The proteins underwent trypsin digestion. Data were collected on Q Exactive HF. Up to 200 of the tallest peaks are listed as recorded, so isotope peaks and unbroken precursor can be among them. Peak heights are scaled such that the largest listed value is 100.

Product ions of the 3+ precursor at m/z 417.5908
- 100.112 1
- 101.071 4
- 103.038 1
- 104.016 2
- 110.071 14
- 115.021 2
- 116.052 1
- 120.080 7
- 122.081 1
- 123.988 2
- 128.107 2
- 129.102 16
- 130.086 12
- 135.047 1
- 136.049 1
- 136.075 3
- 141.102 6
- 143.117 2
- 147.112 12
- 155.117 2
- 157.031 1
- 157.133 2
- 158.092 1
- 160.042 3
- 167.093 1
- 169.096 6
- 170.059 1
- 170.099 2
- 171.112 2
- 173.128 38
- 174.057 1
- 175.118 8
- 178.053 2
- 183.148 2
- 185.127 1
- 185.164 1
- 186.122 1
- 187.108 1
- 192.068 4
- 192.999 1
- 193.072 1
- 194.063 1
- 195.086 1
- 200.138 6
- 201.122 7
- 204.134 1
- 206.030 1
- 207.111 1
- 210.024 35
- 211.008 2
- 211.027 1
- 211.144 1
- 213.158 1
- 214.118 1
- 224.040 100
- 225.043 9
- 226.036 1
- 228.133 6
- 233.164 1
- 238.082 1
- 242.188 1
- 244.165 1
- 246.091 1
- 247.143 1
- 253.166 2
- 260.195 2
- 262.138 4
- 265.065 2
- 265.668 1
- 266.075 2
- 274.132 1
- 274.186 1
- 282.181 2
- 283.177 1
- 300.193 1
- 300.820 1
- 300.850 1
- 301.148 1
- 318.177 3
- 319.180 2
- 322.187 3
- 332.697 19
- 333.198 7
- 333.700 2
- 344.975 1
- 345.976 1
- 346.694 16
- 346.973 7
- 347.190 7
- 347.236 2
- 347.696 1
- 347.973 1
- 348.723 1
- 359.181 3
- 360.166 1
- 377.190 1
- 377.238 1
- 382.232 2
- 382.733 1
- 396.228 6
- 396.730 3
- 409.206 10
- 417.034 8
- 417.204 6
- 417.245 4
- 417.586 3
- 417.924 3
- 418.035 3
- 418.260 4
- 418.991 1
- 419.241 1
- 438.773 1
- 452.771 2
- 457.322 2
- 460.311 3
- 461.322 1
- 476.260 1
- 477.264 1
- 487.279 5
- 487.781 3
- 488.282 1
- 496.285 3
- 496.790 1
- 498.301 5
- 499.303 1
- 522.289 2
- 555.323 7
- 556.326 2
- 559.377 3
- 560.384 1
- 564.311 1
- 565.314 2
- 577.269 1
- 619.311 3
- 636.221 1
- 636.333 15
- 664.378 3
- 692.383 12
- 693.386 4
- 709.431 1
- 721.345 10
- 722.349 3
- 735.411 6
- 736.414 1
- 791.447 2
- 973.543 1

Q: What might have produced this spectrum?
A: {"IRLDGHVLSIK": "confident"}

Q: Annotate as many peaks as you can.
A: y1 at 147.11; y2 at 260.20; y4 at 460.31; y5 at 559.38; y6^2 at 348.72; b4 at 498.30; b5 at 555.32; b6 at 692.38; b6^2 at 346.69; b7 at 791.45; b7^2 at 396.23; b8^2 at 452.77; b9^2 at 496.29; y1-H2O at 129.10; y1-NH3 at 130.09; b2-NH3 at 253.17; b9-H2O^2 at 487.28; parent^3 at 417.59; internal-VLS-H2O at 282.18; internal-VLS at 300.19; immonium H at 110.07; b7^2+i at 396.73; parent^3+i at 417.92; parent^3+2i at 418.26; b9-H2O^2+i at 487.78; b9-H2O^2+2i at 488.28; b9^2+i at 496.79; b4+i at 499.30; b5+i at 556.33; y5+i at 560.38; b6+i at 693.39